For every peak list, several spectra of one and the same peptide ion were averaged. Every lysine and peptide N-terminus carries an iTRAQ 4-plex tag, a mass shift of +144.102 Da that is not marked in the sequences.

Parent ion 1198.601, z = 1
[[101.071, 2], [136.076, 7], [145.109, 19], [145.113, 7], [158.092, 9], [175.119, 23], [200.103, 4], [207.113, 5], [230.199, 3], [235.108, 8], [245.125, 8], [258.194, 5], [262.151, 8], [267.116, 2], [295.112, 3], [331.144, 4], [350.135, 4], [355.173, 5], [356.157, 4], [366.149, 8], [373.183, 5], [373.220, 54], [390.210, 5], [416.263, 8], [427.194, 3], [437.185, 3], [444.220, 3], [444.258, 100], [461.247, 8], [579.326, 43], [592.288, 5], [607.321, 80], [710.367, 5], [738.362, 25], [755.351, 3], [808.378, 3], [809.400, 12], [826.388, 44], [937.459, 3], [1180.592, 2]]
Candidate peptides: {"IDAYMAQSR": 0.99}
Modified residues: only the fixed ones; Elemental formula: C48[13C]3H83N14[15N]O16S; Cleavages seen: 8 of 8
Assignments: imm Q at 101.071 | imm Y at 136.076 | intact tag at 145.109 | y1+ at 175.119 | AQ internal at 200.103 | AY-CO internal at 207.113 | a1+ at 230.199 | AY internal at 235.108 | b1+ at 258.194 | y2+ at 262.151 | YM-CO internal at 267.116 | YM internal at 295.112 | MAQ internal at 331.144 | DAY internal at 350.135 | AYM internal at 366.149 | b2+ at 373.220 | y3+ at 390.210 | a3+ at 416.263 | AYMA internal at 437.185 | y4-NH3+ at 444.220 | b3+ at 444.258 | y4+ at 461.247 | a4+ at 579.326 | y5+ at 592.288 | b4+ at 607.321 | a5+ at 710.367 | b5+ at 738.362 | y6+ at 755.351 | y7-H2O+ at 808.378 | b6+ at 809.400 | y7+ at 826.388 | b7+ at 937.459 | p-H2O+ at 1180.592

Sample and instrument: The sample under study is from Plasmodium falciparum. Dissociation method: HCD.